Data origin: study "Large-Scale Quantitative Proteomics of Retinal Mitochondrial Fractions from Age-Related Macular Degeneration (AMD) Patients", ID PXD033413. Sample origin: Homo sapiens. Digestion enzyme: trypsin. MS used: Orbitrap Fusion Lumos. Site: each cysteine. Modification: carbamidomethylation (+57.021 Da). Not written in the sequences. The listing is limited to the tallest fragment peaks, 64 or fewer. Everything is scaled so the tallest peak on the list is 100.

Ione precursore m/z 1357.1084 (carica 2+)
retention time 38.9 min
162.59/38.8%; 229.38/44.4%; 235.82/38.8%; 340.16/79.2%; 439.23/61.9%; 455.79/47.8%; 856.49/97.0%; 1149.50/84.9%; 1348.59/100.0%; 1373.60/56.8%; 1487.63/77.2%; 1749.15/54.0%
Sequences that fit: {"NPQVASTWNEVNSHSNAQCVSNNR": 0.60, "other": 0.40}
Measured neutral mass: 2712.202 Da
Identified fragments:
* 1149.50 = y10
* 1373.60 = y12
* 1487.63 = y13
* 340.16 = b3
* 439.23 = b4
* 1348.59 = parent-NH3 2+